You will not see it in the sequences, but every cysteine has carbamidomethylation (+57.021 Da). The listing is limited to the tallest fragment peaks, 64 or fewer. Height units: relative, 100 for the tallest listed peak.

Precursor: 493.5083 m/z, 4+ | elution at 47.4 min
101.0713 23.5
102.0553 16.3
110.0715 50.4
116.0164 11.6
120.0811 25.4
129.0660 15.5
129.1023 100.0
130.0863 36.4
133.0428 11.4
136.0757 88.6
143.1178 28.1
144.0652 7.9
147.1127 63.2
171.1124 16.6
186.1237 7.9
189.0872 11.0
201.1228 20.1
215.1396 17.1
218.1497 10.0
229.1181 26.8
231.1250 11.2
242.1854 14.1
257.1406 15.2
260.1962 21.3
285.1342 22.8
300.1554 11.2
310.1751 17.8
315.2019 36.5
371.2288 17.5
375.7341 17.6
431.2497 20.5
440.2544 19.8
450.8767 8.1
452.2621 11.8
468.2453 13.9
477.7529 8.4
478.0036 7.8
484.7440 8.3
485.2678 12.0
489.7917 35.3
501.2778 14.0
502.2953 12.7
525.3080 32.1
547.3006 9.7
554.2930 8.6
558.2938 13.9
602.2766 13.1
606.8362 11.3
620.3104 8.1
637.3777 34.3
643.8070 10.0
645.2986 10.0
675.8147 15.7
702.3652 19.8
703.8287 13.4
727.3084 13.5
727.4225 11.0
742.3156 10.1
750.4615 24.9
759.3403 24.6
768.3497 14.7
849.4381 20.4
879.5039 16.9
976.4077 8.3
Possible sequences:
  KLENCNYAVELGKHPAK (confidence 0.99)
Modified residues: only the fixed ones | Elemental formula: C86H139N25O26S | Monoisotopic mass: 1970.0044 Da | Intensity explained: 67% | Stretches of unproven order: K1-L2, G12-K13
Fragment ions: 102.0553 is imm E | 110.0715 is imm H | 129.1023 is y1-18 | 130.0863 is y1-17 | 133.0428 is imm C(cam) | 136.0757 is imm Y | 143.1178 is internal-AV-28 | 147.1127 is y1 | 171.1124 is internal-AV | 186.1237 is internal-GK | 201.1228 is y2-17 | 218.1497 is y2 | 229.1181 is internal-VE | 242.1854 is b2 | 300.1554 is internal-AVE | 315.2019 is y3 | 371.2288 is b3 | 375.7341 is y7^2+ | 431.2497 is y8-18^2+ | 440.2544 is y8^2+ | 452.2621 is y4 | 468.2453 is b4-17 | 485.2678 is b4 | 489.7917 is y9^2+ | 525.3080 is y10^2+ | 602.2766 is b10-18^2+ | 606.8362 is y11^2+ | 637.3777 is y6 | 645.2986 is b5 | 742.3156 is b6-17 | 750.4615 is y7 | 759.3403 is b6 | 879.5039 is y8

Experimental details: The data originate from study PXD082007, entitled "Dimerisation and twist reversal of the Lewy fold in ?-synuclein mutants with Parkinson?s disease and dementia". The sample under study is from Homo sapiens. Conditions of this sample: material: brain; extract: sarkosyl-insoluble fraction; clinical group: Parkinson's disease; method: label-free LC-MS/MS, Q Exactive Plus. Digestion: trypsin. Note that fragmentation was by HCD.